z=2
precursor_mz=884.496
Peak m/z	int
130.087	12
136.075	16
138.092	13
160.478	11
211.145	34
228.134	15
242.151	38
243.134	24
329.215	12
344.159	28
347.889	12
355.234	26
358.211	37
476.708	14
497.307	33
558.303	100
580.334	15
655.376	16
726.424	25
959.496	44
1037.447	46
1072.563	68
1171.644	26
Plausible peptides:
  QLLELVLSNSIPANTR: 90%
Formula: C77H134N22O25; Monoisotopic mass: 1766.9890 Da; Backbone bonds with an ion: 6 of 15; Species: Bacillus subtilis; Observed mass: 1766.977 Da
What each peak is:
| m/z | ion |
|---|---|
| 558.30 | y(5)+ |
| 959.50 | y(9)+ |
| 1072.56 | y(10)+ |
| 1171.64 | y(11)+ |
| 242.15 | b(2)+ |
| 355.23 | b(3)+ |
| 580.33 | b(5)-NH3+ |
| 211.15 | internal IP |
| 243.13 | internal LE |

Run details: Sampled organism(s): Bacillus subtilis subsp. subtilis str. 168. Experimental condition: strain: 168. The proteins underwent trypsin digestion. The spectra were recorded on Q Exactive.